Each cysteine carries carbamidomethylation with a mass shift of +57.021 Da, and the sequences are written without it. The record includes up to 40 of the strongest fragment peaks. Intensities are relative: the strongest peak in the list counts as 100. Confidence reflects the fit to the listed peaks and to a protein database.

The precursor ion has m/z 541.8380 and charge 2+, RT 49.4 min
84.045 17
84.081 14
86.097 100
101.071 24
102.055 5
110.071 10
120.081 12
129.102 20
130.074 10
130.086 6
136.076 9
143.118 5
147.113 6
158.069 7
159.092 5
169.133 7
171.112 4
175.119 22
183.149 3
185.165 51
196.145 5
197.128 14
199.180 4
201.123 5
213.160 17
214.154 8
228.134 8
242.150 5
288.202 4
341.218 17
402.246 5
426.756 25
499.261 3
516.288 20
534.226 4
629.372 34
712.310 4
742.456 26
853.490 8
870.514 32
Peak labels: 175.119 is y1; 288.202 is y2; 402.246 is y3; 516.288 is y4; 629.372 is y5; 742.456 is y6; 870.514 is y7; 213.160 is b2; 341.218 is b3; 499.261 is y4-NH3; 853.490 is y7-NH3; 185.165 is a2; 214.154 is int. QI-CO; 228.134 is int. VQ; 242.150 is int. QI; 84.045 is Q-NH3 immonium; 86.097 is L/I immonium; 101.071 is Q immonium
Hits: {"LVQIINNLR": "99%"}
Theoretical neutral mass: 1081.6608 Da; Explained intensity: 69%; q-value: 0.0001

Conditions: The sample under study is from Moorella thermoacetica ATCC 39073. Recorded for this sample: strain: ATCC 39073; material: spores; treatment: sporulation at 55 °C; medium: meat liver agar; extract: total spore protein extract. The peptides result from digestion with trypsin. Instrument: Exactive Plus, HCD.